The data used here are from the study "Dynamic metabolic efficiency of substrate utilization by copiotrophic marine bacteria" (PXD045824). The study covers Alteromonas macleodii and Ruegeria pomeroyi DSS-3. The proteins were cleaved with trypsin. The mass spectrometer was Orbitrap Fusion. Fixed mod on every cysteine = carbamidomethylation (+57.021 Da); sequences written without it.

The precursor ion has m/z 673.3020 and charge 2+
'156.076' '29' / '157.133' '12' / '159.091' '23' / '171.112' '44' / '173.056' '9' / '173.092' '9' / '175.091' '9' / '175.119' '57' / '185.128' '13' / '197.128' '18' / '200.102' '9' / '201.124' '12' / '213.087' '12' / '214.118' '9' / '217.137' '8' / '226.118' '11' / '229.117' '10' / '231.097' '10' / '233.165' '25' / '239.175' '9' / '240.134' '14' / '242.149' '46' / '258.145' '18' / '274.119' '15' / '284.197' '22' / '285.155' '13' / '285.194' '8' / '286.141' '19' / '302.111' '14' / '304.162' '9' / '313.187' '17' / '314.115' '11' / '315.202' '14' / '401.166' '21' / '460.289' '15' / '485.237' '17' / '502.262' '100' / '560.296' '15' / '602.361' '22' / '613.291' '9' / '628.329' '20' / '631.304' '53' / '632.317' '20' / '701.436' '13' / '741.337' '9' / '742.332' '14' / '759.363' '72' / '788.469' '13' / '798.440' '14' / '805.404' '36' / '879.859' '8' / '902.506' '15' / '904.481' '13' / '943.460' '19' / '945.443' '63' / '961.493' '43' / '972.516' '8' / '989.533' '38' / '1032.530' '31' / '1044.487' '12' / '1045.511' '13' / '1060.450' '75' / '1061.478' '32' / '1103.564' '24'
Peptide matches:
- DGIDWQEPTER (prob. 0.99)
Modified residues: none
Elemental formula: C57H84N16O22
Theoretical neutral mass: 1344.5946 Da
Precursor error: -3.8 ppm
Share of listed intensity explained: 34%
Bond coverage: 8 of 10
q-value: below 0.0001
Protein: Uncharacterized protein (SPO1037, Q5LUL7)
Protein positions: 352-362
Species: Ruegeria pomeroyi
Peak identities: 175.119 = y(1); 304.162 = y(2); 502.262 = y(4); 631.304 = y(5); 759.363 = y(6); 945.443 = y(7); 173.056 = b(2); 286.141 = b(3); 401.166 = b(4); 485.237 = y(4)-NH3; 613.291 = y(5)-H2O; 742.332 = y(6)-NH3; 258.145 = a(3); 159.091 = imm(W)
Further peaks fit a co-eluting peptide: VALASNSVSVQLR (2+, m/z 672.38): 171.112 = b(2); 284.197 = b(3); 602.361 = y(5); 902.506 = y(8); 989.533 = y(9)